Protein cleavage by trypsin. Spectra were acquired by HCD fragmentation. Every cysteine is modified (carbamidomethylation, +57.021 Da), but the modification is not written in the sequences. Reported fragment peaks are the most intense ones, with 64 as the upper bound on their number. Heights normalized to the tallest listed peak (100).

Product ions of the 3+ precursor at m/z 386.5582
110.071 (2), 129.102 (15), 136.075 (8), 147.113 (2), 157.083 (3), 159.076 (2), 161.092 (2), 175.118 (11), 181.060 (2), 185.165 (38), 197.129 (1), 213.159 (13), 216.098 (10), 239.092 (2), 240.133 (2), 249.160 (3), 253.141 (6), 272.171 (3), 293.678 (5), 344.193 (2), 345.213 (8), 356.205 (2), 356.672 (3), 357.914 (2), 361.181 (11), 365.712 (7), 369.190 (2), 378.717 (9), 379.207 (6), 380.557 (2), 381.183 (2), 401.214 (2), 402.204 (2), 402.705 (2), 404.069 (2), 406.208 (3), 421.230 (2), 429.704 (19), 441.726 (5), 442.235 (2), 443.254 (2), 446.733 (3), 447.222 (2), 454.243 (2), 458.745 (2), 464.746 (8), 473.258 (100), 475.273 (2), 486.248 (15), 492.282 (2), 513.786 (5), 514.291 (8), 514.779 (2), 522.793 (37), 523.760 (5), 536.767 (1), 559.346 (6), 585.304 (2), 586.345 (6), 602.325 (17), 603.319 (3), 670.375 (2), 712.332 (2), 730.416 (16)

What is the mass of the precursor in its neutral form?
Neutral mass: 1156.653 Da; formula: (m/z − 1.00728) × 3.

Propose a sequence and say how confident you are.
IVSQKQIADR
Confidence: 99%

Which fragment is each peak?
473.258  y8^2
185.165  a2
522.793  y9^2
602.325  y5
730.416  y6
213.159  b2
361.181  y3
175.118  y1
216.098  internal SQ
464.746  y8-NH3^2
365.712  y6^2
513.786  y9-H2O^2
492.282  b9^2
380.557  prec-H2O^3
585.304  y5-NH3
421.230  y7-NH3^2
344.193  internal SQK

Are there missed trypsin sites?
Missed cleavage count: 1; located after K5.

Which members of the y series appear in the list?
y1, y3, y5, y6, y8 and y9.

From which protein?
Ras-related protein Rab-11B (RAB11B, Q15907), residues 175 to 184.